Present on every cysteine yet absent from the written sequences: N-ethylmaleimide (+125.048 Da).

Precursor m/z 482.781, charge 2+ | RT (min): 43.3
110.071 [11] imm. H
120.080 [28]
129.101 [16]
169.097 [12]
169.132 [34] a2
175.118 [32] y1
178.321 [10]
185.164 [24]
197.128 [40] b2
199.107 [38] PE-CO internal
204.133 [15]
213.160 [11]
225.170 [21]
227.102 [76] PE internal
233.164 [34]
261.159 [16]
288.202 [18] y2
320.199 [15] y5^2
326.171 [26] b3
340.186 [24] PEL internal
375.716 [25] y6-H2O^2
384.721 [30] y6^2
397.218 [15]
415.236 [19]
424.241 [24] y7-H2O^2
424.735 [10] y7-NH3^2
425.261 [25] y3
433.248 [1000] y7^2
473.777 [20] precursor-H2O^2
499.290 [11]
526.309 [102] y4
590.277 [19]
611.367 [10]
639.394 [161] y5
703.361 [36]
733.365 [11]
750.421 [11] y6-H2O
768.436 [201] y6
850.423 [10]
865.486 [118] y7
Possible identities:
#1 VPELTHLR [99%]
Elemental formula: C43H73N13O12
Intensity explained: 86%
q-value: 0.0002
Neutral mass: 963.547 Da

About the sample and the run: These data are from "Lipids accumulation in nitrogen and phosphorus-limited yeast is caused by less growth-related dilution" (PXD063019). Species in the dataset: Yarrowia lipolytica and Rhodotorula toruloides. Conditions of this sample: strain: IFO0880; material: cells; method: label-free data-dependent acquisition, Orbitrap Fusion Lumos. The protein sample was treated with trypsin for digestion. The technique used to fragment the peptides was HCD.